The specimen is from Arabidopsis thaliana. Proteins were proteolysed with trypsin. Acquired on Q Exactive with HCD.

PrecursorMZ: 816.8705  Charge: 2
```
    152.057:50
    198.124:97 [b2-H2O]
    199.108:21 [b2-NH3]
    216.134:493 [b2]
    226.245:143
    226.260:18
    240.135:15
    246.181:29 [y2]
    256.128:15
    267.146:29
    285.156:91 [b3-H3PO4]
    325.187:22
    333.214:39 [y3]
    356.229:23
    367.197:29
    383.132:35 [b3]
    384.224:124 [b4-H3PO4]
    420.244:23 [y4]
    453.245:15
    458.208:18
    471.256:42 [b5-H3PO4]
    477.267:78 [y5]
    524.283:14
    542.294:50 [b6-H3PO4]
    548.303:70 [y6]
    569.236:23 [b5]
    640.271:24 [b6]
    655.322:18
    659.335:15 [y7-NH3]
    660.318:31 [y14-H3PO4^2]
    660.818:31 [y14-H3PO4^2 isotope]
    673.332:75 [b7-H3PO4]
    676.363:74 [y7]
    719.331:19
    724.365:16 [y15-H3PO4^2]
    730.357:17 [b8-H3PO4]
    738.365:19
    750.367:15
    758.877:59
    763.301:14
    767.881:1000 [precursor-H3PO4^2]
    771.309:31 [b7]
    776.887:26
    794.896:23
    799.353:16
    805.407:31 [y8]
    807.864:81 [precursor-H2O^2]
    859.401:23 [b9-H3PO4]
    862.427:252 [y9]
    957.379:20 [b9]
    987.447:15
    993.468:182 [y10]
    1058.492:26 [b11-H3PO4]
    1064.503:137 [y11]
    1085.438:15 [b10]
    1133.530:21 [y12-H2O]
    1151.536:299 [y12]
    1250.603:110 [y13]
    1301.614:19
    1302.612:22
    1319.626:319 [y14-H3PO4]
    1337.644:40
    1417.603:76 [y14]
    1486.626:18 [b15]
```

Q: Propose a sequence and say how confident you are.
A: SKS[Phospho]VSAMGEQAGSSVK
Probability correct: 0.99

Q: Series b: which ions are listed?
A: b2, b3, b5, b6, b7, b9, b10 and b15.

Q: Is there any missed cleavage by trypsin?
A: The enzyme failed to cut after K2, giving a count of 1.

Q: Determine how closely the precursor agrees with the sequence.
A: Theoretical m/z = 816.8686, thus error = +2.4 ppm.